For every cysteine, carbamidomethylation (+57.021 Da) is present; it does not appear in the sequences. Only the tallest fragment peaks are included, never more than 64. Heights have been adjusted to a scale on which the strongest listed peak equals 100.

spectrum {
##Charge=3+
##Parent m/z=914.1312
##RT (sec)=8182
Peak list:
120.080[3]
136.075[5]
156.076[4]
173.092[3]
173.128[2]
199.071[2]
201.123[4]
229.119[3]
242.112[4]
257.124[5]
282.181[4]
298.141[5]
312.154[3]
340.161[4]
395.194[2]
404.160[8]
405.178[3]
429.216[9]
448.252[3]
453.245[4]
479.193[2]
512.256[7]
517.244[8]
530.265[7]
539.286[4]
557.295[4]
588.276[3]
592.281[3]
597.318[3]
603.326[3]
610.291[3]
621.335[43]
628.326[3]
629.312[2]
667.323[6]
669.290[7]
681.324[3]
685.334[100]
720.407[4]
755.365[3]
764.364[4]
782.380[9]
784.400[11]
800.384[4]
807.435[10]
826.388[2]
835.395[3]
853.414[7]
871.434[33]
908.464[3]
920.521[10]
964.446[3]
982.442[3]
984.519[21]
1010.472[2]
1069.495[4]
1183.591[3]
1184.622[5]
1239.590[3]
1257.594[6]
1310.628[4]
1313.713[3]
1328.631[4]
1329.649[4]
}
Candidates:
  ATSYYTLAESLGAVESLISVPALM(ox)TH (99%)
Precursor mass error: +1.5 ppm | Observed mass: 2739.372 Da | Peptide ends: one end was not made by the enzyme
What each peak is: 136.075 Imm-Y; 156.076 y1; 173.092 b2; 173.128 internal-SL-28; 201.123 internal-SL; 229.119 internal-VE; 242.112 b3-18; 257.124 y2; 282.181 internal-PAL; 340.161 y3-64; 404.160 y3; 405.178 b4-18; 429.216 internal-PALM(ox); 453.245 y4-64; 517.244 y4; 530.265 internal-PALM(ox)T; 588.276 y5; 621.335 y6-64; 667.323 y6-18; 669.290 b6-18; 685.334 y6; 720.407 y7-64; 782.380 b7-18; 784.400 y7; 800.384 b7; 807.435 y8-64; 853.414 b8-18; 871.434 b8; 908.464 precursor-17^3; 920.521 y9-64; 982.442 b9-18; 984.519 y9; 1069.495 b10-18; 1184.622 y11; 1239.590 b12-18; 1257.594 b12; 1310.628 b13-18; 1328.631 b13

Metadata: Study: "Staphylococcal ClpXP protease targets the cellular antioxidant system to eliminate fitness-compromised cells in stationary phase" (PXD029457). The sample material stems from Staphylococcus aureus. The protease used was trypsin. The peptides were measured on Orbitrap Fusion Lumos.